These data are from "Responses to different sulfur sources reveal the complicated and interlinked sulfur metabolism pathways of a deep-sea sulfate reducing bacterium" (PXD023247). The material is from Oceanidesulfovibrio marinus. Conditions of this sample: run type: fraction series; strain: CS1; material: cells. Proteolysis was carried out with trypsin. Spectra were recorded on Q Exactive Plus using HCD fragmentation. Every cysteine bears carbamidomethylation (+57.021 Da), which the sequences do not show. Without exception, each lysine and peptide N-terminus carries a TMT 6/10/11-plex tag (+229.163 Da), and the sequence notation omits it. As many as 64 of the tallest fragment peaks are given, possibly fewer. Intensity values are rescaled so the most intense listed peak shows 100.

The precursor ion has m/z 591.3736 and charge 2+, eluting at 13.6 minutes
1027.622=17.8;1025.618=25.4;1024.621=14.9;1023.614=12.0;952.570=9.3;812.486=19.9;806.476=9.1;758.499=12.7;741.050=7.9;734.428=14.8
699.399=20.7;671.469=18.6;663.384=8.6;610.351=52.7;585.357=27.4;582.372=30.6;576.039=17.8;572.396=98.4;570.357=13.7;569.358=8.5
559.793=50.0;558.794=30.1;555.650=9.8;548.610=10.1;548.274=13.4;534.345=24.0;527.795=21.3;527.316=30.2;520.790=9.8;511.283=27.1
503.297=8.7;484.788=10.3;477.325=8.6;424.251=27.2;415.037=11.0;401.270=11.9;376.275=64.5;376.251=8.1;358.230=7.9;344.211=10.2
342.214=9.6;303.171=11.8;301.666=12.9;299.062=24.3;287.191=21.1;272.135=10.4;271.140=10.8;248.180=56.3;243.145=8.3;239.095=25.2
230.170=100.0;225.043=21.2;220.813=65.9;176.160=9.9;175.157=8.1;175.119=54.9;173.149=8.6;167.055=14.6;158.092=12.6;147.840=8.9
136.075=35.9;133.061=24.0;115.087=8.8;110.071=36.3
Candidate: GHSVPVK (98%)
Elemental formula: C48[13C]8H94N12[15N]2O13
Intensity explained: 35%
From protein: Glycolate oxidase iron-sulfur subunit (DQK91_10495, A0A6P1ZFR7)
Taxon: Oceanidesulfovibrio marinus
Residues whose order the peaks leave open: P5-V6
Annotated peaks: 230.170 is whole tag | 572.396 is y3 | 376.275 is y1 | 610.351 is b4 | 110.071 is immonium H | 582.372 is prec-H2O++ | 424.251 is b2 | 511.283 is b3 | 287.191 is b1 | 671.469 is y4 | 758.499 is y5 | 806.476 is b6